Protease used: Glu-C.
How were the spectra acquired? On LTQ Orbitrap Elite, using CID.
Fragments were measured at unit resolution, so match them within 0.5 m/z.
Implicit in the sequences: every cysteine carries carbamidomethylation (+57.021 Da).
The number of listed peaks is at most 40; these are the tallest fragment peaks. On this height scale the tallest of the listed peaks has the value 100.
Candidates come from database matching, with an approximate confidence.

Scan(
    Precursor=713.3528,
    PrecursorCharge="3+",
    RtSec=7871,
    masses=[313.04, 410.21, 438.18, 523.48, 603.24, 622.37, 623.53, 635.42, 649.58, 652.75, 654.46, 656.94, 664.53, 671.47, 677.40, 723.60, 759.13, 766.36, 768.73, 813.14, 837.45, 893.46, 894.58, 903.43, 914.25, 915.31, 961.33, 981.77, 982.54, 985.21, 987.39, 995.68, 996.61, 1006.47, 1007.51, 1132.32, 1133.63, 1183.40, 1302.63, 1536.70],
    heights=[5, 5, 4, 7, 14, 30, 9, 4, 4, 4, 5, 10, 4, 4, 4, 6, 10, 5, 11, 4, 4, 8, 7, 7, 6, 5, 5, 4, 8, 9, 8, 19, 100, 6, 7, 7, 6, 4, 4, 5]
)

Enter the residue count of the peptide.
21 residues long.

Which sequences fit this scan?
LGAAPLVTLGLGNDQDPDGWE 0.99

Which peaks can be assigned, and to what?
313.04 -> b4, 410.21 -> b5, 438.18 -> b10-H2O++, 603.24 -> y5, 622.37 -> b7, 623.53 -> b7 isotope, 723.60 -> b8, 759.13 -> b16-H2O++ or y14++, 768.73 -> b16++, 893.46 -> b10, 961.33 -> y8, 987.39 -> b20-H2O++ or b20-NH3++, 995.68 -> b20++, 1006.47 -> b11, 1132.32 -> y10, 1302.63 -> y12